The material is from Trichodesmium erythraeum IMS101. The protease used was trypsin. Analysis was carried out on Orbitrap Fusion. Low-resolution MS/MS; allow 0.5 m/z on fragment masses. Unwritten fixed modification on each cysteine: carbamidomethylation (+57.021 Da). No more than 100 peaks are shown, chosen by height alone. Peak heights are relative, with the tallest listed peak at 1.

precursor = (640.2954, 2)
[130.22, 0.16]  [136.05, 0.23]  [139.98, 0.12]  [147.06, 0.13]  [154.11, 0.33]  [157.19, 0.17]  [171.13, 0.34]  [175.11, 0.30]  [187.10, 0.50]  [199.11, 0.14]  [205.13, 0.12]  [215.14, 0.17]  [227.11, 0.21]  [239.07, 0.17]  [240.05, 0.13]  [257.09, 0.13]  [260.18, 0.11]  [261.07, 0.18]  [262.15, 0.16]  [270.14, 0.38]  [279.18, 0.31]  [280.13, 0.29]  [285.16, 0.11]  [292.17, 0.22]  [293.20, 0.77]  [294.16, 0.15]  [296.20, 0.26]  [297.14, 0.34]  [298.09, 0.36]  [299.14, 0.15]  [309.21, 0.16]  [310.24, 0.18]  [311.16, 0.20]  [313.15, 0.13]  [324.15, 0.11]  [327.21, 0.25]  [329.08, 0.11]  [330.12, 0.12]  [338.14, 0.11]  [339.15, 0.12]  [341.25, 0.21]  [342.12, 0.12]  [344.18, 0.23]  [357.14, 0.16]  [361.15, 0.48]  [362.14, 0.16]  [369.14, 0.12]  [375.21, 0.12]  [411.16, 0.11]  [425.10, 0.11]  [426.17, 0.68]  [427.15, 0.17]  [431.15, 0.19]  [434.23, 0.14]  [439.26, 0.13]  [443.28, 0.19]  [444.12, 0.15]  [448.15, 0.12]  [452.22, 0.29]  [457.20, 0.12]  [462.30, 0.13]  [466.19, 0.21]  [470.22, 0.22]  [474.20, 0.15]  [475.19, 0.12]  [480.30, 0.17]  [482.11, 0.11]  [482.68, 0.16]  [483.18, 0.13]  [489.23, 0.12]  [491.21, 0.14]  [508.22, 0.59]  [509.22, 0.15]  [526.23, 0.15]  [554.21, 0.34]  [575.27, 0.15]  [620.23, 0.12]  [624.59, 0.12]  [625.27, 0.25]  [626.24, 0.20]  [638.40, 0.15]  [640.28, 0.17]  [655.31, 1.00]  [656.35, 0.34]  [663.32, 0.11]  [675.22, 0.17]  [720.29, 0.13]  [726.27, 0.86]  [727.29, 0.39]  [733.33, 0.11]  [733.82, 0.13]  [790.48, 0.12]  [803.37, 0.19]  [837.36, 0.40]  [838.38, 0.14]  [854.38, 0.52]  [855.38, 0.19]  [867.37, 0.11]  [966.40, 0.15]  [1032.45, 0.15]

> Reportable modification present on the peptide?
Yes, the peptide has cyclisation to pyroglutamate on the N-terminus.

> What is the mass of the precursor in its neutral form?
1278.576 Da, calculated as (m/z − 1.00728) × 2.

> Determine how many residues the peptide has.
Residue count: 10.

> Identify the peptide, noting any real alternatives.
[Gln->pyro-Glu]-QWQQAFFGER [99%]

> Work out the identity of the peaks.
m/z 175.11: y(1)
m/z 361.15: y(3)
m/z 508.22: y(4)
m/z 655.31: y(5)
m/z 726.27: y(6)
m/z 854.38: y(7)
m/z 298.09: b(2)
m/z 426.17: b(3)
m/z 554.21: b(4)
m/z 625.27: b(5)
m/z 344.18: y(3)-NH3
m/z 491.21: y(4)-NH3
m/z 270.14: a(2)
m/z 526.23: a(4)
m/z 362.14: y(3) isotope
m/z 427.15: b(3) isotope
m/z 509.22: y(4) isotope
m/z 656.35: y(5) isotope
m/z 727.29: y(6) isotope
m/z 855.38: y(7) isotope

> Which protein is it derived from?
Acetolactate synthase (Tery_2843, Q110Q7), residues 492 to 501.